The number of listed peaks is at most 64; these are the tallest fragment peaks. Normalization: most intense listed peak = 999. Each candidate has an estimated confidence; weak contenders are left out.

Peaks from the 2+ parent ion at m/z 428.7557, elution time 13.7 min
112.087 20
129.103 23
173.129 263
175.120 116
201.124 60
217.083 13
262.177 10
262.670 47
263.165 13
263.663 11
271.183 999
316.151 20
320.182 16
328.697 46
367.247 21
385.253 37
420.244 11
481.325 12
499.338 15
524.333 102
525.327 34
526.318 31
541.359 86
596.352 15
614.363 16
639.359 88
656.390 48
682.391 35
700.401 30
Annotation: y1 +R at 175.120, y4 +PLR at 541.359, y4^2+ at 271.183, y5 +D at 656.390, y5^2+ at 328.697, b2 +SI at 201.124, b3 +D at 316.151, b6 +PLR at 682.391, y4-17 at 524.333, y4-17^2+ at 262.670, y5-17 at 639.359, y5-17^2+ at 320.182, a2 at 173.129, precursor-17^2+ at 420.244, internal PLR at 367.247, immonium R-17 at 112.087
Interpretation: SIDPLRR
Certainty: favoured, 65%
Competing matches: another sequence or form (outside chance, 35%)
Observed mass: 855.497 Da

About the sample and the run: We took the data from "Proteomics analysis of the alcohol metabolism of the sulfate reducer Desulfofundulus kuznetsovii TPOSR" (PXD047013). Species sampled: Desulfofundulus sp. TPOSR. Conditions of this sample: strain: TPOSR (DSM 110707); genome: GCF_011393055.1; material: cells; treatment: lactate (20 mM) as electron donor; time: mid-exponential phase. Proteins were proteolysed with trypsin. The mass spectrometer used was Orbitrap Exploris 480, with HCD as the fragmentation method.